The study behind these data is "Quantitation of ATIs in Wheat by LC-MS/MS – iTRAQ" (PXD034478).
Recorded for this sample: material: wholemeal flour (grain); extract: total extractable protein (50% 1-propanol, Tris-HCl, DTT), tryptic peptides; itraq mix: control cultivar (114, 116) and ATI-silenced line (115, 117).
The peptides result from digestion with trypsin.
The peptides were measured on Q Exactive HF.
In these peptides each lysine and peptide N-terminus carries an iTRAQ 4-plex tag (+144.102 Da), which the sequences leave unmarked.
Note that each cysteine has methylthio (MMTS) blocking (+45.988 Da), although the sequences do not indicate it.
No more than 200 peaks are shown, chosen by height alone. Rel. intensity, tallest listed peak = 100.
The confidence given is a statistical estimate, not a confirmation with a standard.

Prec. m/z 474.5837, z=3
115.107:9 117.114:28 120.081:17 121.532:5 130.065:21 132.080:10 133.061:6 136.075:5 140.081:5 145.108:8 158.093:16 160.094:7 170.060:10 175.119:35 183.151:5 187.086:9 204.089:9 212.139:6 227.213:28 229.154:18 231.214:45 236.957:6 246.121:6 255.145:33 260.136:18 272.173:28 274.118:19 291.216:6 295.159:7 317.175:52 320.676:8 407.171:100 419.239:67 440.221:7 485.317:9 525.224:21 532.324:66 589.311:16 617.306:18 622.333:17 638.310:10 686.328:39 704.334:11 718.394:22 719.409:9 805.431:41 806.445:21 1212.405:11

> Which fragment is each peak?
115.107 → tag reporter
117.114 → tag reporter
120.081 → immonium F
145.108 → tag ion
158.093 → y1-NH3
175.119 → y1
246.121 → internal SW-CO
255.145 → y2-NH3
260.136 → b1
272.173 → y2
274.118 → internal SW
407.171 → b2
419.239 → y3
532.324 → y4
589.311 → a4
617.306 → b4
686.328 → b5-H2O
704.334 → b5
718.394 → y5
805.431 → y6

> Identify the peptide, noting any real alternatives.
DM[Oxidation]PLSWIFPR
Estimated probability: 0.99

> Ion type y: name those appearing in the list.
y1, y2, y3, y4, y5 and y6.

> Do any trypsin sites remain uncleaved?
No missed sites.